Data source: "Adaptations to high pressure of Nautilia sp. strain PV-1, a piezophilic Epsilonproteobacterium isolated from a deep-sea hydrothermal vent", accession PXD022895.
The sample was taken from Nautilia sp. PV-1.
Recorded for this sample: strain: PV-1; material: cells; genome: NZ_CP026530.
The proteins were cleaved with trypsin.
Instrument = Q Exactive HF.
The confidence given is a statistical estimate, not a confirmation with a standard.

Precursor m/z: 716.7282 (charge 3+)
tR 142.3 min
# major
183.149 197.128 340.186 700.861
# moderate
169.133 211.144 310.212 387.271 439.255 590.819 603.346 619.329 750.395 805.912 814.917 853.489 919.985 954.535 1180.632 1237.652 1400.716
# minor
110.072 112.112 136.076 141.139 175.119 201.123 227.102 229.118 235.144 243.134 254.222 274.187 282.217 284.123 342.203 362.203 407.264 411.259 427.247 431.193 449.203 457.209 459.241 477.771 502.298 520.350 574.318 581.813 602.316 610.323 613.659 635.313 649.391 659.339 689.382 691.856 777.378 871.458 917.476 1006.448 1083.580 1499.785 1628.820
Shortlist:
1) (+26)-LGLPIEVYGPETHITDIVR	0.85
2) none of these	0.15
Modified residues: an acetaldehyde adduct on the N-terminus; Error: +0.1 ppm; Bond coverage: 16 of 18; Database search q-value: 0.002; Protein match: ATP-citrate synthase (ATP-citrate (Pro-S-)-lyase) (NAMH_0713, B9L916); Residues: 415-433; Observed mass: 2147.163 Da; Order not fixed by the main ion series: L1-G2, H13-I14
Explained peaks: 175.119 (y1), 274.187 (y2), 387.271 (y3), 502.298 (y4), 603.346 (y5), 853.489 (y7), 427.247 (y7^2), 954.535 (y8), 477.771 (y8^2), 1083.580 (y9), 1180.632 (y10), 590.819 (y10^2), 1237.652 (y11), 619.329 (y11^2), 1400.716 (y12), 700.861 (y12^2), 1499.785 (y13), 750.395 (y13^2), 1628.820 (y14), 814.917 (y14^2), 871.458 (y15^2), 919.985 (y16^2), 613.659 (y16^3), 197.128 (b2), 310.212 (b3), 407.264 (b4), 520.350 (b5), 649.391 (b6), 581.813 (y10-18^2), 610.323 (y11-18^2), 691.856 (y12-18^2), 805.912 (y14-18^2), 112.112 (a1), 169.133 (a2), 282.217 (a3), 183.149 (int LP-28), 201.123 (int EV-28), 211.144 (int LP), 227.102 (int PE), 229.118 (int EV), 243.134 (int IE), 284.123 (int GPE), 340.186 (int PIE), 342.203 (int IEV), 439.255 (int PIEV), 449.203 (int EVYG), 602.316 (int PIEVY), 659.339 (int PIEVYG), 110.072 (immonium H), 136.076 (immonium Y)